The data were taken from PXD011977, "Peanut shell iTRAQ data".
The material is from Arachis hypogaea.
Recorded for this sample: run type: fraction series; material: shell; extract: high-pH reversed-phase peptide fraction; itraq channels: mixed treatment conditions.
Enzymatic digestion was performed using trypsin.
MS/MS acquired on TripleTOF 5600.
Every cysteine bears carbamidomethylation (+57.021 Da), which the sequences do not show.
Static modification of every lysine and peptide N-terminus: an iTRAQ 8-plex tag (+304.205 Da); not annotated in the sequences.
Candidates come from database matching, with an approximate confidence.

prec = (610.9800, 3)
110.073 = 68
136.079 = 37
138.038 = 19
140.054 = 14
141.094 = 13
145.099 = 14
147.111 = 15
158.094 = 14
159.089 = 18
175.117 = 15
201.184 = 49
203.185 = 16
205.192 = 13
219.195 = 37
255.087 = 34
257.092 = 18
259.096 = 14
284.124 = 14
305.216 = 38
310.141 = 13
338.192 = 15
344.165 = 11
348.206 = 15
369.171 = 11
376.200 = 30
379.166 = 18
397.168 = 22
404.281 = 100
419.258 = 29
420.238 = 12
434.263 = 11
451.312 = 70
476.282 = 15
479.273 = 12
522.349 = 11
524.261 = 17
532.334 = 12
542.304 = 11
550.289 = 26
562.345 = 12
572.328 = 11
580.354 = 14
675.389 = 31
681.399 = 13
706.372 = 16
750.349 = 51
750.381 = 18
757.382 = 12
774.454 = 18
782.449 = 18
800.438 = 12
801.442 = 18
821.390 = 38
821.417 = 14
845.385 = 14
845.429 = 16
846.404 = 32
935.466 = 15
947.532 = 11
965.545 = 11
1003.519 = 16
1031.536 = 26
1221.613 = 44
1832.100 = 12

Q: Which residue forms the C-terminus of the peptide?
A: Arginine, R.

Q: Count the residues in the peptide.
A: 13 residues in total.

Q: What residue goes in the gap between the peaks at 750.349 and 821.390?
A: The gap equals 71.041 and corresponds to alanine (A), which has a residue mass of 71.037.

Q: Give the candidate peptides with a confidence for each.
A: {"VPPDSPLAPEWYR": "99%"}

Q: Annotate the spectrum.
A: 175.12 y1, 524.26 y3, 750.35 y5, 821.39 y6, 1031.54 y8, 404.28 b1, 800.44 b5, 158.09 y1-17, 782.45 b5-18, 310.14 internal PPD, 397.17 internal PPDS, 159.09 imm. W

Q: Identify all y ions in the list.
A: y1, y3, y5, y6 and y8.

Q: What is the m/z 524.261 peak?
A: The peak at m/z 524.261 is assigned to y3, which represents the last 3 residues (WYR), charge 1+.

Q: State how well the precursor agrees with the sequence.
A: m/z calculated: 610.9946. Resulting error: -23.9 ppm.